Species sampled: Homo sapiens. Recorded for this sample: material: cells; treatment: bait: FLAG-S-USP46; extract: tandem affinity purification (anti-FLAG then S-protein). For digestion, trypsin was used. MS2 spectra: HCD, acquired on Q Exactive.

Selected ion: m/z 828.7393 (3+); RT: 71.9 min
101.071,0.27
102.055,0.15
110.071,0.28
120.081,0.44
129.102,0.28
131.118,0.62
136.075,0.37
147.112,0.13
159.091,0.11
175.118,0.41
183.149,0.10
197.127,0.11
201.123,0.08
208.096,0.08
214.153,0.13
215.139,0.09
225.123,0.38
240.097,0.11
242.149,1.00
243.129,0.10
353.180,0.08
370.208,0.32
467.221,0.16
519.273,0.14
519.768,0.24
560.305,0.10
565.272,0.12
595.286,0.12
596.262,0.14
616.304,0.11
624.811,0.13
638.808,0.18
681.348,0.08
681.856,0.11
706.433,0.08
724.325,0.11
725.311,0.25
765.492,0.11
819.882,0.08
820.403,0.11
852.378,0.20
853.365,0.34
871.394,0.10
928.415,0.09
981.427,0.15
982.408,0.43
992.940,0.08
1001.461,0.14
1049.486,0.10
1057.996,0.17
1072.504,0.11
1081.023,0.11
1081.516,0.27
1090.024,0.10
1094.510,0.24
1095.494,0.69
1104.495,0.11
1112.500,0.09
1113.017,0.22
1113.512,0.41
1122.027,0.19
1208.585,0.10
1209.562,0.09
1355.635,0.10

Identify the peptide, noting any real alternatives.
LQQLFNHTM[+15.9949]FILEQEEYQ[+0.9840]R
Probability: 95%
Could also be: none in contention

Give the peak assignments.
y1 = 175.118, y3 = 467.221, y4 = 596.262, y5 = 725.311, y6 = 853.365, y7 = 982.408, y8 = 1095.494, y9 = 1208.585, y10 = 1355.635, y15²⁺ = 1001.461, y16²⁺ = 1057.996, y17²⁺ = 1122.027, b2 = 242.149, b3 = 370.208, b9²⁺ = 565.272, b10²⁺ = 638.808, y15-NH3²⁺ = 992.940, y16-NH3²⁺ = 1049.486, y17-CH4SO²⁺ = 1090.024, y17-H2O²⁺ = 1113.017, y17-NH3²⁺ = 1113.512, b2-NH3 = 225.123, b3-NH3 = 353.180, b9-NH3 = 1112.500, a2 = 214.153, Imm-Q = 101.071, Imm-E = 102.055, Imm-H = 110.071, Imm-F = 120.081, Imm-Y = 136.075

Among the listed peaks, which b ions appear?
b2, b3, b9 and b10.